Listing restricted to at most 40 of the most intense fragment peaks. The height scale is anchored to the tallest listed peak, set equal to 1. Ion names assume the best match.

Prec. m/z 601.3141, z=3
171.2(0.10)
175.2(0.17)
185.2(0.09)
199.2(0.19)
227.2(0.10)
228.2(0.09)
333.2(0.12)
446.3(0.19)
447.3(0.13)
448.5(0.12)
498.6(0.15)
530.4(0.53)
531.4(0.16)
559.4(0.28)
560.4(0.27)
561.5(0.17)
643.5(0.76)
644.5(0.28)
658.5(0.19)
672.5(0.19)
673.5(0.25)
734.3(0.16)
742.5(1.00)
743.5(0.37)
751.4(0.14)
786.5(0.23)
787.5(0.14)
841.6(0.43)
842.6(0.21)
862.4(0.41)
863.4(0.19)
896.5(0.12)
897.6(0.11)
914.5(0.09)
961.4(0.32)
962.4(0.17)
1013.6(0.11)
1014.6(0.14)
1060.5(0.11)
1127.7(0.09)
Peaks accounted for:
175.2 y_1
530.4 y_4
531.4 y_4 isotope
643.5 y_5
644.5 y_5 isotope
734.3 b_6
742.5 y_6
743.5 y_6 isotope
841.6 y_7
842.6 y_7 isotope
862.4 b_7
863.4 b_7 isotope
961.4 b_8
962.4 b_8 isotope
1060.5 b_9
Call: MPDQFDQVVVLNQLR (confidence 99%)
Elemental formula: C79H128N22O24S; Intensity explained: 58%; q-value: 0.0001; Organism: Mus musculus

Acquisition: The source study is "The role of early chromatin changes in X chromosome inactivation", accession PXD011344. Sample species: Mus musculus. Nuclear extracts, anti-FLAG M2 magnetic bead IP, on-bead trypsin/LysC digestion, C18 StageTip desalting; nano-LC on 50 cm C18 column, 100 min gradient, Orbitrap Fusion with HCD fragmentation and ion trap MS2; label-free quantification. The peptides result from digestion with trypsin. These are HCD spectra acquired on Orbitrap Fusion. The fragment scans are low resolution (about ±0.5 m/z).